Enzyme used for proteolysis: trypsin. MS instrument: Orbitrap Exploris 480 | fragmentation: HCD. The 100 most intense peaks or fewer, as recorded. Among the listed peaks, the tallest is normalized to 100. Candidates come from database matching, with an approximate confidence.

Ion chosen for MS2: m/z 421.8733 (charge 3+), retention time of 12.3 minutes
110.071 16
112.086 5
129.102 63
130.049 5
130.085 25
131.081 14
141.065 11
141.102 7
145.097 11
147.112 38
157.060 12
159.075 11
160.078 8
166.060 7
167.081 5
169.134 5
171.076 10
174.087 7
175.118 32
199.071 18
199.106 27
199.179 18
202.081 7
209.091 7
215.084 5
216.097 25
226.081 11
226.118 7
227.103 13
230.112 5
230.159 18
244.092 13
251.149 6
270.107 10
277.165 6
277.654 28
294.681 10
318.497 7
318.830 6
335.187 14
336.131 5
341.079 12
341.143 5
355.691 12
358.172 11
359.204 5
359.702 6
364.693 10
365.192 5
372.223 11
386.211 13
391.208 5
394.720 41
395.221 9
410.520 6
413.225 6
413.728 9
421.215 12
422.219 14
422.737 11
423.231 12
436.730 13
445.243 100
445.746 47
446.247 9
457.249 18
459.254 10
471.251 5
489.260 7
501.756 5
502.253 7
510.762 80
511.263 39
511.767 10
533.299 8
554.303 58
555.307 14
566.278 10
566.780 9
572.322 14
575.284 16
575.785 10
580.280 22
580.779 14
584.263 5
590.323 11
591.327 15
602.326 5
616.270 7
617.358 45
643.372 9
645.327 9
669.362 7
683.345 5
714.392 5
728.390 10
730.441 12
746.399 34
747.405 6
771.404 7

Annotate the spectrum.
| m/z | ion |
|---|---|
| 445.243 | y7(2+) |
| 510.762 | y8(2+) |
| 445.746 | y7(2+) 13C |
| 394.720 | y6(2+) |
| 511.263 | y8(2+) 13C |
| 175.118 | y1 |
| 216.097 | a2 |
| 230.159 | y3(2+) |
| 575.284 | y9(2+) |
| 436.730 | y7-17(2+) |
| 244.092 | b2 |
| 386.211 | y6-17(2+) |
| 226.081 | b2-18 |
| 575.785 | y9(2+) 13C |
| 566.278 | y9-18(2+) |
| 294.681 | y4(2+) |
| 511.767 | y8(2+) 13C2 |
| 446.247 | y7(2+) 13C2 |
| 566.780 | y9-18(2+) 13C |
| 395.221 | y6(2+) 13C |
| 771.404 | y6-17 |
| 502.253 | y8-17(2+) |
| 501.756 | y8-18(2+) |
| 112.086 | R-17 immonium |
| 359.204 | y5(2+) |

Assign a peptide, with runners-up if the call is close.
- NEMTAEEKRR (confidence 0.99)

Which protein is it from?
FACT complex subunit SPT16 (SUPT16H, Q9Y5B9), residues 466 to 475.

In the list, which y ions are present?
y1, y3, y4, y5, y6, y7, y8 and y9.

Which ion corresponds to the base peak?
m/z 445.243 is due to y7(2+), that is, the last 7 residues (TAEEKRR), charge 2+.